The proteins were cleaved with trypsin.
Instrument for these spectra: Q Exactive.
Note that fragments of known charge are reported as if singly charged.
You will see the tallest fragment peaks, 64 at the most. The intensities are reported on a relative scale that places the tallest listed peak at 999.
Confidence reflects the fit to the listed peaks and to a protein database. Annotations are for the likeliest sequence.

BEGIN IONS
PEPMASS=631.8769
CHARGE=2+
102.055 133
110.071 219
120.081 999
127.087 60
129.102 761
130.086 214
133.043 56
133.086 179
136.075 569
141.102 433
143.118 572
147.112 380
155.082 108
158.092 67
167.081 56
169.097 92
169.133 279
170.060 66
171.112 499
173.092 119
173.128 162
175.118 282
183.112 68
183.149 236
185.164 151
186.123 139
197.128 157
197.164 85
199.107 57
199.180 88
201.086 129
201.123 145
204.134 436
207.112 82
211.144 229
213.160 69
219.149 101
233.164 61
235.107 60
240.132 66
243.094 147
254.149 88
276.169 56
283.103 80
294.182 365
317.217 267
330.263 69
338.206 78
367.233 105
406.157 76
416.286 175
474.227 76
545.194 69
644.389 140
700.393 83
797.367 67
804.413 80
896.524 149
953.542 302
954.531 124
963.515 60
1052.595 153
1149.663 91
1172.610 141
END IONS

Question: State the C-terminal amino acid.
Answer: Arginine, R.

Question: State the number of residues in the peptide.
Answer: 12 residues in total.

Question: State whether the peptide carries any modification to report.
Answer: The answer is no.

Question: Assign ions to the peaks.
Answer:
175.118: y1 +R
474.227: y4 +SPD
700.393: y6 +IL
896.524: y8 +PV
953.542: y9 +G
1052.595: y10 +V
1149.663: y11 +P
211.144: b2 +LP
367.233: b4 +VG
158.092: y1-NH3
183.149: a2

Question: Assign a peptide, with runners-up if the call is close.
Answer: LPVGPVILSPDR 0.99

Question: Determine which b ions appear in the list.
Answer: b2 and b4.

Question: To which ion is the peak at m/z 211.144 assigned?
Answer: The identity of the m/z 211.144 peak is b2: the first 2 residues (LP), charge 1+.

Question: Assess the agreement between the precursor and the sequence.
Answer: Error in ppm: -0.1 (calculated m/z 631.8770).